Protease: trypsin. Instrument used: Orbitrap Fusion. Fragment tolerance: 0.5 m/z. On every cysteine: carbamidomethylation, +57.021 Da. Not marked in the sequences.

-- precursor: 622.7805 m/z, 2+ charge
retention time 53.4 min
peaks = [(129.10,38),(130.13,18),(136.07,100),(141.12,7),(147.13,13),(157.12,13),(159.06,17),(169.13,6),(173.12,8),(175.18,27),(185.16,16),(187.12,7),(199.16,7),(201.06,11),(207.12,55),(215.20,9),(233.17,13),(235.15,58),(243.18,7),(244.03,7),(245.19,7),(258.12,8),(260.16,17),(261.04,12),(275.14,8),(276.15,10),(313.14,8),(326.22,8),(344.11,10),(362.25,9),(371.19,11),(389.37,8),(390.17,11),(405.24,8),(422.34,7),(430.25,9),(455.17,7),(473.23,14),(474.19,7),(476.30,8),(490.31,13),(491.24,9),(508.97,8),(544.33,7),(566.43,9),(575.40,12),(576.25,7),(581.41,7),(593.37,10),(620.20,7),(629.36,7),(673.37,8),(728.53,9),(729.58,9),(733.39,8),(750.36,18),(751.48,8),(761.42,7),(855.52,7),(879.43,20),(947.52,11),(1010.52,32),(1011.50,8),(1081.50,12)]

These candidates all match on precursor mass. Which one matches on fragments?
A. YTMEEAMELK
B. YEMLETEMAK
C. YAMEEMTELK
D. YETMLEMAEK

Answer: C
b and y ions matched to peaks: 5 for A, 3 for B, 9 for C and 4 for D.

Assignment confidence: high
Fragment annotation: 129.10 y1-H2O, 147.13 y1, 207.12 a2, 235.15 b2, 243.18 y2-NH3, 260.16 y2, 389.37 y3, 473.23 y4-NH3, 490.31 y4, 733.39 y6-NH3, 750.36 y6, 751.48 y6 iso1, 879.43 y7, 1010.52 y8, 1011.50 y8 iso1, 1081.50 y9